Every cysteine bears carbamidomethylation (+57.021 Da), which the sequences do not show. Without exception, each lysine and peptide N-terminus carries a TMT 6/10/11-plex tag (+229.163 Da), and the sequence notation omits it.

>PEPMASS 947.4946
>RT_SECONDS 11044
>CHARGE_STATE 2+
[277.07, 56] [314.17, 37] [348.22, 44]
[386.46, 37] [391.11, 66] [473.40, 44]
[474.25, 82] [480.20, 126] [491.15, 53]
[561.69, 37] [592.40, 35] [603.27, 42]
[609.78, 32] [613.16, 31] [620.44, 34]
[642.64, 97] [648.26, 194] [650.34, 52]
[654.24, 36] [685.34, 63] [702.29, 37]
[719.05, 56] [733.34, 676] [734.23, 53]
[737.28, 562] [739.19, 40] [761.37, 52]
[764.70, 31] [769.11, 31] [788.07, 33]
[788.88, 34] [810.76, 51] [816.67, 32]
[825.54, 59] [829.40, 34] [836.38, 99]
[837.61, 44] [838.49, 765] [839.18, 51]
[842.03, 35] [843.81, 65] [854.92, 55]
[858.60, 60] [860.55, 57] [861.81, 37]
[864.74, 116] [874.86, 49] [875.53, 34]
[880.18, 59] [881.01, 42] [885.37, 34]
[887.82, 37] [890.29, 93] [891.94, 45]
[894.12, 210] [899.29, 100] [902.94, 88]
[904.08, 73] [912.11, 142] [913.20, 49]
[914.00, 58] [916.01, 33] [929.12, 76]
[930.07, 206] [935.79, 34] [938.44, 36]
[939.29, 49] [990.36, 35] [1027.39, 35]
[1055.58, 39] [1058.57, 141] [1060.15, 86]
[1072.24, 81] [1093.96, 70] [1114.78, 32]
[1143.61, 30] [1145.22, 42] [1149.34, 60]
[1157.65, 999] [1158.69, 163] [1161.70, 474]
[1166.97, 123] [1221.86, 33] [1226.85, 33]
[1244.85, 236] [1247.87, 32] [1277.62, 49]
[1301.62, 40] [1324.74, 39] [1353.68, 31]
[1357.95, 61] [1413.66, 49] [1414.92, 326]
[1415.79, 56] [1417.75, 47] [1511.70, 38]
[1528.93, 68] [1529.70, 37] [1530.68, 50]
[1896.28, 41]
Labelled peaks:
* 480.20 = y4
* 650.34 = y6
* 737.28 = y7
* 836.38 = y8
* 1161.70 = y11
* 620.44 = b4
* 733.34 = b5
* 1058.57 = b8
* 1157.65 = b9
* 1244.85 = b10
* 1301.62 = b11
* 1414.92 = b12
* 1528.93 = b13
* 348.22 = y3-H2O
* 1143.61 = y11-H2O
* 1511.70 = b13-NH3
* 592.40 = a4
* 734.23 = b5 isotope
* 1158.69 = b9 isotope
* 1415.79 = b12 isotope
Best match: GFEGLPDLVSGLNFEA 99%
Formula: C84[13C]4H133N18[15N]O27 | Calculated mass: 1892.9723 Da | Explained intensity: 44% | Cleavages seen: 8 of 15 | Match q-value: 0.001 | Protein match: Nascent polypeptide-associated complex subunit beta (PAPYR_10044, A0ABQ8U6W8) | Species: Paratrimastix pyriformis | Neutral mass: 1892.975 Da | Residues whose order the peaks leave open: G1-G4, P6-L8, F14-A16

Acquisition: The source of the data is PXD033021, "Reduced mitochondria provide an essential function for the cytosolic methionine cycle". Sample source (organism): Paratrimastix pyriformis. Sample details: material: cells; tmt channels: differential centrifugation subcellular fractions (LOPIT). The protein sample was treated with trypsin for digestion. Setup: Orbitrap Fusion, CID. Fragment masses are of low resolution, good to about 0.5 m/z.